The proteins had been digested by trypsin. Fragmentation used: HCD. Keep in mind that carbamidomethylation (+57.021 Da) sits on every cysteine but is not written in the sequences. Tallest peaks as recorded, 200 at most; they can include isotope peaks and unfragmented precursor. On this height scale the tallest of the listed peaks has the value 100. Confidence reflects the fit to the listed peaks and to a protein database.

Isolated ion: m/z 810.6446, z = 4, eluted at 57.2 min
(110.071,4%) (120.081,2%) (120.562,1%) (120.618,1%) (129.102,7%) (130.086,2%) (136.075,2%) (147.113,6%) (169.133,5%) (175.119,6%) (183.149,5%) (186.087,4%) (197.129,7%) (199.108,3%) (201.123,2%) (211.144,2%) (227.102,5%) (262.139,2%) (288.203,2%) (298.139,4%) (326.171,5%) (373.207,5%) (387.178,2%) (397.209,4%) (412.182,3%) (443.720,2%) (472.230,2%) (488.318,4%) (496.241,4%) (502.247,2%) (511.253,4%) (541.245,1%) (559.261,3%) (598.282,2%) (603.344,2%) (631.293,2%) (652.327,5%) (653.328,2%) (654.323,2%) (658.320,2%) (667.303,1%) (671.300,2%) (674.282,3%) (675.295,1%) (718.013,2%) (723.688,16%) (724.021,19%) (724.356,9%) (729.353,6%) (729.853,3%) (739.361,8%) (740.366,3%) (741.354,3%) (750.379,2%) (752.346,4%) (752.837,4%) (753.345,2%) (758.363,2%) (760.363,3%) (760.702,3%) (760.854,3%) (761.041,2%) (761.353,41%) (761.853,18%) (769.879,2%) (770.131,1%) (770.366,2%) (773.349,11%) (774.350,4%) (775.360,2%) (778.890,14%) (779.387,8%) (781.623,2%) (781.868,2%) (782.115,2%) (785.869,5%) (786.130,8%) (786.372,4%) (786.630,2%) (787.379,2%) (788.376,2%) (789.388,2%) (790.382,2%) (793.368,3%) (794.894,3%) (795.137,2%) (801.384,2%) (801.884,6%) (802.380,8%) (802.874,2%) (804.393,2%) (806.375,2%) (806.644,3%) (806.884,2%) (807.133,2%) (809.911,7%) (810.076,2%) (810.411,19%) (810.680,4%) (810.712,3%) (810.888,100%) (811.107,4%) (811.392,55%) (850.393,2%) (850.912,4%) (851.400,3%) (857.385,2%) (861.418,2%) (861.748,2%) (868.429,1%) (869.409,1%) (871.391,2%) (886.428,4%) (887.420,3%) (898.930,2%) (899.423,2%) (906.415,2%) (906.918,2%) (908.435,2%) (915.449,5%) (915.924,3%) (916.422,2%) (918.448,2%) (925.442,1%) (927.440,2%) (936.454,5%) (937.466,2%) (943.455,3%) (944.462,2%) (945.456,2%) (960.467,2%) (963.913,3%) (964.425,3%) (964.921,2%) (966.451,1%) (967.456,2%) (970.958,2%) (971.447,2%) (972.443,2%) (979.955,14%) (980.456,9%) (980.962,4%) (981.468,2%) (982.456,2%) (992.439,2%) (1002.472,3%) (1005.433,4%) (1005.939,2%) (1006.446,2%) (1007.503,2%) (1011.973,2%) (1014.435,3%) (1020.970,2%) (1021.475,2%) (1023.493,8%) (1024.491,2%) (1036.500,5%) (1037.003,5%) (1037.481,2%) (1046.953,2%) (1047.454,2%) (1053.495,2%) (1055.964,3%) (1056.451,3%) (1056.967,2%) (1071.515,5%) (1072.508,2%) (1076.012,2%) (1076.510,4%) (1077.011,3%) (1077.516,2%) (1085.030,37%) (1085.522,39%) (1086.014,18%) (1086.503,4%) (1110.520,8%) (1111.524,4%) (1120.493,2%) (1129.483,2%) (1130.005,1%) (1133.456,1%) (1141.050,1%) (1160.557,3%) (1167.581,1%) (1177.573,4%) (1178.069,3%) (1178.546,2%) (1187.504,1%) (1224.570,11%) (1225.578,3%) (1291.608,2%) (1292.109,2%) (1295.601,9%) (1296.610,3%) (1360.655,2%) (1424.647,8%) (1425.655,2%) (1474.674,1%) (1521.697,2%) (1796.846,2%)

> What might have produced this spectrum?
1. VPM(+15.99)NTVDLGQPIEEWRDLQGGEKEEPEK [confident]

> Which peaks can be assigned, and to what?
y1+ (147.11) | y3+ (373.21) | y4+ (502.25) | y5+ (631.29) | y9+ (1002.47) | y14++ (850.91) | y15++ (915.45) | y16++ (979.96) | y17++ (1036.50) | y18++ (1085.03) | y18+++ (723.69) | y20++ (1177.57) | y22++ (1291.61) | y22+++ (861.42) | b2+ (197.13) | b5+ (559.26) | b6+ (658.32) | b7+ (773.35) | b8+ (886.43) | b9+ (943.46) | b10+ (1071.52) | y1-H2O+ (129.10) | y1-NH3+ (130.09) | y8-H2O+ (927.44) | y16-H2O++ (970.96) | y16-NH3++ (971.45) | y18-H2O++ (1076.01) | y18-NH3++ (1076.51) | b5-H2O+ (541.25) | b8-H2O+ (868.43) | b8-NH3+ (869.41) | b9-H2O+ (925.44) | b10-H2O+ (1053.50) | b24-H2O++ (1360.66) | a2+ (169.13) | int(EWR) (472.23) | int(PM(+15.99)NTVD) (674.28) | y18+++ isotope (724.02) | y18+++ 2nd isotope (724.36) | b7+ isotope (774.35) | y22+++ isotope (861.75) | b9+ isotope (944.46) | y16++ isotope (980.46) | y16++ 2nd isotope (980.96) | y16++ 3rd isotope (981.47) | y17++ isotope (1037.00) | y18-NH3++ isotope (1077.01) | y18-NH3++ 2nd isotope (1077.52) | y18++ isotope (1085.52) | y18++ 2nd isotope (1086.01) | y20++ isotope (1178.07) | y22++ isotope (1292.11)
Probably mixed in: VPEANSSWM(+15.99)DTVIR [z=2] - y1+ (175.12) | y2+ (288.20) | b3+ (326.17) | b4+ (397.21) | y4+ (488.32) | b5+ (511.25) | b6+ (598.28) | y5+ (603.34) | y6+ (750.38) | b8+ (871.39) | y8+ (1023.49) | y9+ (1110.52) | b10+ (1133.46) | y10+ (1224.57) | y11+ (1295.60) | y12+ (1424.65) | y13+ (1521.70)